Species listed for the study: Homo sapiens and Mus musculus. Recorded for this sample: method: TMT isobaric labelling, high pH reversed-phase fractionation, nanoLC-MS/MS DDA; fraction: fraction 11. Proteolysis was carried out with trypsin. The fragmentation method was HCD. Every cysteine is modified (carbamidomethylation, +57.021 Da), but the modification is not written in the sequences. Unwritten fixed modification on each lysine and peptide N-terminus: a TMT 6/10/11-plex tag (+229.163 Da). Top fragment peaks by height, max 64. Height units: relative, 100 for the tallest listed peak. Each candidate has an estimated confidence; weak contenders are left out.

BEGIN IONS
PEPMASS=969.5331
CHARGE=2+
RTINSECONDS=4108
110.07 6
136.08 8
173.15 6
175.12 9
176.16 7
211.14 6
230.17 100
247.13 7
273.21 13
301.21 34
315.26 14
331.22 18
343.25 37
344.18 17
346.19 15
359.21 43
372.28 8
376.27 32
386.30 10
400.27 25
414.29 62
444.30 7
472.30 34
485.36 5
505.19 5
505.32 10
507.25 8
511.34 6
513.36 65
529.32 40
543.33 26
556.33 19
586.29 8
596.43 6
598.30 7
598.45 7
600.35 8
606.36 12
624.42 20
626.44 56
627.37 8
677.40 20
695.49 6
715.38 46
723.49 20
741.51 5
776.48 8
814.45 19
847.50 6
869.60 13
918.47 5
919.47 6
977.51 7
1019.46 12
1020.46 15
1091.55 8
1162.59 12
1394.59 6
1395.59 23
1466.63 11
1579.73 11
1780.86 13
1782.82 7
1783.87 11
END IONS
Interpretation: ALDADVYNAVATEK (0.99)
Mods: only the fixed ones; Elemental formula: C80[13C]8H142N18[15N]2O28; Monoisotopic mass: 1937.0512 Da; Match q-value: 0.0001; From protein: RNA ligase 1 (Rlig1, Q8BHN7); Protein positions: 44-57; Measured neutral mass: 1937.052 Da; Stretches of unproven order: none
Peak annotations:
230.17,intact tag
414.29,b2
715.38,b5
529.32,b3
301.21,b1
376.27,y1
677.40,y4
814.45,b6
273.21,a1
606.36,y3
1162.59,b9
505.32,y2
386.30,a2
1091.55,b8
600.35,b4
136.08,Imm-Y
977.51,b7
847.50,y6